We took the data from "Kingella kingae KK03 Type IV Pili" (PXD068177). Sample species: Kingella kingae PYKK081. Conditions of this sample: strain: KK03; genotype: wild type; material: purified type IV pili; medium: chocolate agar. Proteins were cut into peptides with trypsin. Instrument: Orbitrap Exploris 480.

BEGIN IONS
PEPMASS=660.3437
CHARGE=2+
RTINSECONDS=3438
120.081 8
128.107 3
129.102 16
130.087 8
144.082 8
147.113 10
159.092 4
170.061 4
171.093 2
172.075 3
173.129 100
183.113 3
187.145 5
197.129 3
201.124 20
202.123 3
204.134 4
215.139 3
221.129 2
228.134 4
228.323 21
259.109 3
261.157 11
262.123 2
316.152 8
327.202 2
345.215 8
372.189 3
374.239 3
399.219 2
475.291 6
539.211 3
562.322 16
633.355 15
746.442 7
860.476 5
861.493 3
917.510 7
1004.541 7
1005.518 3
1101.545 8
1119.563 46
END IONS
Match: SIDSGNLASTLNK
Confidence: 99%
Could also be: none close
Modified residues: none; Elemental formula: C54H94N16O22; Theoretical neutral mass: 1318.6729 Da; Intensity explained: 78%
Peak assignments: y1 (147.113); y2 (261.157); y3 (374.239); y4 (475.291); y5 (562.322); y6 (633.355); y7 (746.442); y8 (860.476); y9 (917.510); y10 (1004.541); y11 (1119.563); b2 (201.124); b3 (316.152); y1-18 (129.102); y1-17 (130.087); y11-18 (1101.545); b2-18 (183.113); a2 (173.129); TL-28 internal (187.145); TL-18 internal (197.129); TL internal (215.139); NL internal (228.134); SGNL internal (372.189)